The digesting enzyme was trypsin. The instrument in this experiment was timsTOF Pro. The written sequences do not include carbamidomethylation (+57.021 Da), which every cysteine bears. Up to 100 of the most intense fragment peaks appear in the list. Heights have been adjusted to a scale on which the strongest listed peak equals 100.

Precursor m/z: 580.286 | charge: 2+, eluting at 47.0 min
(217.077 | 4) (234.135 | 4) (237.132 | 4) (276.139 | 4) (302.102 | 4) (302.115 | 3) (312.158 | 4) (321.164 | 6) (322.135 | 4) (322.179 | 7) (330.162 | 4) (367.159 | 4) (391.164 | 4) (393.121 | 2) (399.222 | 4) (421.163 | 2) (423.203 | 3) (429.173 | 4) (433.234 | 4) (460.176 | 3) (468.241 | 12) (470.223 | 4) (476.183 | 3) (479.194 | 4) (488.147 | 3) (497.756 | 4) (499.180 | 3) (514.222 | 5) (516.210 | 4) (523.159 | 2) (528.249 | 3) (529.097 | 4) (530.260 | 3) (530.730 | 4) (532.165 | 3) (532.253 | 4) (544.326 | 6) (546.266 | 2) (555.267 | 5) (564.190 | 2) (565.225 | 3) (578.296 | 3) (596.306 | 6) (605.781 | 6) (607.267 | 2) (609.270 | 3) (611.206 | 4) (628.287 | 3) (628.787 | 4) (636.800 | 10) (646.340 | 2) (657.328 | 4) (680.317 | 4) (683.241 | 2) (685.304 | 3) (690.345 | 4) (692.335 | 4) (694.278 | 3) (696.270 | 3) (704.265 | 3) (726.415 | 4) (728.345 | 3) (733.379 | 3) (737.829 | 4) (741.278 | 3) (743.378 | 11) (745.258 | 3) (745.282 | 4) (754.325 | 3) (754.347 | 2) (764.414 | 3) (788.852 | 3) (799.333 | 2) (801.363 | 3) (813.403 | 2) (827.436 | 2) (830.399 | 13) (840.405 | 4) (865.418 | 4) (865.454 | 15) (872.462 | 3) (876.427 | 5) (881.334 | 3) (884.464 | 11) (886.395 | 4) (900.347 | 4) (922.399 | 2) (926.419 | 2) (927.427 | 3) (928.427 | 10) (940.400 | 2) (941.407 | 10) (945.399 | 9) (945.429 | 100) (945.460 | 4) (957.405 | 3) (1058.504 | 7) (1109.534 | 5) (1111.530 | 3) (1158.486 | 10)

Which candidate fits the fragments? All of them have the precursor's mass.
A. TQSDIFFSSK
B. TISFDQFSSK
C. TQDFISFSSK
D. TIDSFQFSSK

Option: D; peptide: TIDSFQFSSK. Matched b and y ions by option: 4 for A, 6 for B, 5 for C and 9 for D.

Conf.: confident, 99%
Interpreted peaks: {"y8": 945.429, "y7": 830.399, "y4": 468.241, "y6": 743.378, "y9": 1058.504, "y5": 596.306, "b6": 692.335, "b3": 330.162, "b3-H2O": 312.158, "FSS internal": 322.135, "y5-H2O": 578.296, "y8-H2O": 927.427, "b5-H2O": 546.266, "b8": 926.419}